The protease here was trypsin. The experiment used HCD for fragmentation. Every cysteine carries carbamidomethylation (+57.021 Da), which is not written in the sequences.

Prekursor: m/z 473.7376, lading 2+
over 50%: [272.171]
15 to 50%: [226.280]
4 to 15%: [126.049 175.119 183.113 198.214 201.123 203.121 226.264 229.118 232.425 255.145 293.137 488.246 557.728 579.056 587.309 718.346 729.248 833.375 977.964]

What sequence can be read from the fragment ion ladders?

Precursor (2+) at m/z 473.7376: neutral mass 945.461 Da.

y ladder as read from the C-terminus, with water plus a proton (19.018) as the base:
y1 175.119: +156.101 = R
y2 272.171: +97.052 = P
y4 488.246: +216.075 = maybe D + T, or E + S; order not shown
y5 587.309: +99.063 = V
y6 718.346: +131.037 = M
y7 833.375: +115.029 = D
MH+ minus the last y ion: 113.09 = L/I

Together the steps give LDMV[216.075]PR, with each open stretch written as its mass. L is written for L/I.

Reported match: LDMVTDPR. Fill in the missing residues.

- TD: calculated 216.075, observed 216.075
The peptide's calculated mass is 945.459 Da.

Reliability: 99%
Marked peaks:
* 272.171 = y2
* 229.118 = b2
* 201.123 = a2
* 175.119 = y1
* 255.145 = y2-NH3
* 718.346 = y6
* 587.309 = y5
* 833.375 = y7
* 488.246 = y4